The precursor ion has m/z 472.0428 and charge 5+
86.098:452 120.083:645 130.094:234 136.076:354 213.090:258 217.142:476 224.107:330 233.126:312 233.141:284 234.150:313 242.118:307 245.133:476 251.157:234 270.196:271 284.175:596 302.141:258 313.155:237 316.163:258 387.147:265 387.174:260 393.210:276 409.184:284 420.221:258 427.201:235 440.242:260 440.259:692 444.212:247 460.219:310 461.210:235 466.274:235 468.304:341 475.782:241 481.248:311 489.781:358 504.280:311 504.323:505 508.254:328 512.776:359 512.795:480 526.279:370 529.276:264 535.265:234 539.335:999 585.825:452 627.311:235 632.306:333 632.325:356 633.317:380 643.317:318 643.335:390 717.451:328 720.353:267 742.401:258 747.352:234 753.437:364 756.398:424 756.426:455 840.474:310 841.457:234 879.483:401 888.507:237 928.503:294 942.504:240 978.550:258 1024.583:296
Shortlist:
  GGPGSAVSPYPTFNPSSDVAALHK [probable, 90%]
Precursor error: +11.9 ppm; From protein: Annexin A1 (ANXA1, P04083); Taxon: Homo sapiens; Neutral mass: 2355.178 Da
Annotation: y2+ +HK at 284.175, y4+ +AL at 468.304, y5+ +A at 539.335, y7+ +DV at 753.437, y8+ +S at 840.474, y10++ +PS at 512.776, y12++ +FN at 643.335, y14++ +PT at 742.401, b6+ at 427.201, b7+ +V at 526.279, b6-H2O+ at 409.184, b7-H2O+ at 508.254, internal-PGS-H2O at 224.107, internal-PGS at 242.118, internal-SDV at 302.141, internal-PGSA at 313.155, L/I immonium at 86.098, F immonium at 120.083, Y immonium at 136.076

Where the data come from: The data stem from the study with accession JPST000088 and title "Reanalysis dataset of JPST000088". In terms of species, the sample is from Homo sapiens. The digest was prepared with trypsin. Recorded on TripleTOF 5600.